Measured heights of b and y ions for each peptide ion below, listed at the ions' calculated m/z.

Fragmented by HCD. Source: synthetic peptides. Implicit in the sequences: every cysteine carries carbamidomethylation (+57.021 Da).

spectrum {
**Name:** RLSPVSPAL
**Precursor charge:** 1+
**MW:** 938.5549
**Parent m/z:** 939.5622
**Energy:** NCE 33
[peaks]
270.192,25 b2;
300.192,100 y3;
357.224,61 b3;
387.224,71 y4;
553.346,42 b5;
583.345,70 y6;
640.378,79 b6;
670.377,28 y7;
808.468,48 b8
}

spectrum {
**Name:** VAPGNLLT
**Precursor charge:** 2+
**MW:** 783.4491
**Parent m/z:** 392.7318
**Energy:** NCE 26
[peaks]
120.066,14 y1;
171.113,100 b2;
233.150,2 y2;
439.230,4 b5;
552.314,7 b6;
614.351,3 y6;
685.388,4 y7
}

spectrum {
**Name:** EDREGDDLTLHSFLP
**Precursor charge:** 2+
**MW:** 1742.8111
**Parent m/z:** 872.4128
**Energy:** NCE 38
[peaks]
116.071,6 y1;
229.155,6 y2;
516.217,11 b9++;
641.289,27 b11++;
684.805,32 b12++;
702.269,27 b6;
817.296,61 b7;
930.380,15 b8;
1031.428,47 b9;
1144.512,100 b10
}

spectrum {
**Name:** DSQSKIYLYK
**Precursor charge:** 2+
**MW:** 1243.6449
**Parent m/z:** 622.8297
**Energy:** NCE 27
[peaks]
147.113,61 y1;
203.066,13 b2;
310.176,67 y2;
331.125,10 b3;
411.703,2 b7++;
418.157,15 b4;
423.260,18 y3;
457.771,2 y7++;
468.245,2 b8++;
521.800,26 y8++;
546.252,6 b5;
549.777,1 b9++;
565.316,100 y9++;
586.324,27 y4;
659.336,19 b6;
699.408,26 y5;
822.399,20 b7;
827.503,15 y6;
914.535,44 y7;
935.483,29 b8;
1042.593,7 y8;
1098.547,15 b9
}

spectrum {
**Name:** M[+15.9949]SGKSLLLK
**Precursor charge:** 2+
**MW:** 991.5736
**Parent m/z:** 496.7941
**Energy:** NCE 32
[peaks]
147.113,100 y1;
235.075,25 b2;
260.197,51 y2;
292.096,3 b3;
310.657,1 b6++;
351.250,3 y6++;
367.199,4 b7++;
373.281,12 y3;
379.760,9 y7++;
420.191,6 b4;
423.276,19 y8++;
486.365,6 y4;
507.223,4 b5;
573.397,34 y5;
620.307,16 b6;
701.492,10 y6;
733.391,42 b7;
758.513,36 y7;
845.545,24 y8;
846.475,14 b8
}

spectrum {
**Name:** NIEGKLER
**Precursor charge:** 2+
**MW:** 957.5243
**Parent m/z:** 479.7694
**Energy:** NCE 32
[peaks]
175.119,10 y1;
228.134,20 b2;
273.174,1 y4++;
301.685,3 y5++;
304.162,4 y2;
366.206,8 y6++;
417.246,11 y3;
422.748,12 y7++;
545.341,4 y4;
602.362,44 y5;
655.377,1 b6;
731.405,100 y6;
784.420,1 b7;
844.489,3 y7
}

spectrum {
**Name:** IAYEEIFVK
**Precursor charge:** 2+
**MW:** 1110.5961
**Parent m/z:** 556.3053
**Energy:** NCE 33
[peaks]
147.113,11 y1;
185.128,50 b2;
246.181,9 y2;
348.192,4 b3;
393.250,25 y3;
464.245,10 y7++;
477.234,1 b4;
499.763,1 y8++;
506.334,13 y4;
606.277,6 b5;
635.376,27 y5;
719.361,1 b6;
764.419,36 y6;
866.429,1 b7;
927.482,100 y7;
998.519,65 y8
}